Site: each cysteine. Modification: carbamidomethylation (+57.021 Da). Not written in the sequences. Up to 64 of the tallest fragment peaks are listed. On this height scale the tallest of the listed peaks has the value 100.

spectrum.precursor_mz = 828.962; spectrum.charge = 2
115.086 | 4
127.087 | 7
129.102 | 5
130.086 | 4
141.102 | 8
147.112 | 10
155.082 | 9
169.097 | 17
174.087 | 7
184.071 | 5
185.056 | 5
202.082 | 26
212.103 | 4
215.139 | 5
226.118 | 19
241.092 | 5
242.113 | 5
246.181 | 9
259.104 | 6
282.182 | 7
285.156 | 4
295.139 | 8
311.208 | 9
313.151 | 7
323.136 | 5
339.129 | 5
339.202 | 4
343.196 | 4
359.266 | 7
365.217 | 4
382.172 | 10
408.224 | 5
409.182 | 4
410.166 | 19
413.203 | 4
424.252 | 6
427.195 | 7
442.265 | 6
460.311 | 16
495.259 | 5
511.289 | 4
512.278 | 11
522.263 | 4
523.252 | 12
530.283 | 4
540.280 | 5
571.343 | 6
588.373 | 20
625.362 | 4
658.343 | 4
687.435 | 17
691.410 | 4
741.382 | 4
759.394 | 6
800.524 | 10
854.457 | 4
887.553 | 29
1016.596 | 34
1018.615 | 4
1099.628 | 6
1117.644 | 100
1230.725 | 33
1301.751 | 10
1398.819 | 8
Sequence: NSGPALTESLVQTLVK
Assignment confidence: 99%
Theoretical neutral mass: 1655.9094 Da
Cleavages seen: 14 of 15
Fragment ions:
127.09  int(GP-CO)
129.10  y1-H2O
130.09  y1-NH3
141.10  int(PA-CO)
147.11  y1
155.08  int(GP)
169.10  int(PA)
174.09  a2
184.07  b2-H2O
185.06  b2-NH3
202.08  b2
215.14  int(LT)
226.12  int(GPA)
241.09  b3-H2O
242.11  int(SGP)
246.18  y2
259.10  b3
282.18  int(PAL)
313.15  int(SGPA)
339.13  b4-NH3
339.20  int(GPAL)
343.20  int(QTL)
359.27  y3
409.18  b5-H2O
410.17  b5-NH3
427.20  b5
442.27  int(LVQT)
460.31  y4
512.28  a6
522.26  b6-H2O
523.25  b6-NH3
540.28  b6
571.34  y5-NH3
588.37  y5
687.44  y6
800.52  y7
887.55  y8
1016.60  y9
1099.63  y10-H2O
1117.64  y10
1230.73  y11
1301.75  y12
1398.82  y13

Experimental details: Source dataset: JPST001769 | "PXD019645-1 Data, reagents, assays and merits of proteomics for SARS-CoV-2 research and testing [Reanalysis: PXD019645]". enzyme=trypsin. Recorded on Orbitrap Fusion Lumos.